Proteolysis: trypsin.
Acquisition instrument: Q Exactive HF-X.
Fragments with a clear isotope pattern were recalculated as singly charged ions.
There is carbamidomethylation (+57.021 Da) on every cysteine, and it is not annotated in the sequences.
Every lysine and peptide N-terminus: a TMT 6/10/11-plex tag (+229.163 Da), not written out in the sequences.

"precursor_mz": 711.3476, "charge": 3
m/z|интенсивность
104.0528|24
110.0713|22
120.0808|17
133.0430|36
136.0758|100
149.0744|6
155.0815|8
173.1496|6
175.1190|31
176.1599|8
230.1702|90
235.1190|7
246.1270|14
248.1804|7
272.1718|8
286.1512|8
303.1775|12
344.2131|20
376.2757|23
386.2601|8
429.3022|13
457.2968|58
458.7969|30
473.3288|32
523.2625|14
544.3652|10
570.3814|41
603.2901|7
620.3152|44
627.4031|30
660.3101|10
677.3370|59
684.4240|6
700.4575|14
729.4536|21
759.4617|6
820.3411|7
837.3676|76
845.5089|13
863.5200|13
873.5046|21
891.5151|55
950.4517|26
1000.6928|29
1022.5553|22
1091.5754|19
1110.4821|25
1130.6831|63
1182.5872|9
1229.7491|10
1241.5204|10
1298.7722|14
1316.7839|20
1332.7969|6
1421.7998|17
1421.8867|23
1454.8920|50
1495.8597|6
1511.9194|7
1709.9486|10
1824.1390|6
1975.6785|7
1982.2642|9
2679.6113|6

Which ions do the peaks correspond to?
ion	m/z
Y immonium	136.0758
cleaved tag	230.1702
y7+	837.3676
y6+	677.3370
b2+	457.2968
b6+	891.5151
y5+	620.3152
b3+	570.3814
C(cam) immonium	133.0430
y1+	175.1190
b4+	627.4031
y8+	950.4517
y9+	1110.4821
M immonium	104.0528
b7+	1022.5553
b6-H2O+	873.5046
b1+	344.2131
y4+	523.2625
a6+	863.5200
a2+	429.3022
y2+	303.1775
y10+	1241.5204
y6-NH3+	660.3101
b8+	1182.5872
internal GP	155.0815
y2-NH3+	286.1512
y5-NH3+	603.2901
y7-NH3+	820.3411

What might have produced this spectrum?
NLIGTYMCICGPGYQR (99%)

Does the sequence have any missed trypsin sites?
Zero.

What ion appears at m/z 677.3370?
That's y6+ at m/z 677.3370, in other words the last 6 residues (GPGYQR), charge 1+.

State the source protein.
Fibrillin-1 (FBN1, P35555), residues 2267 to 2282.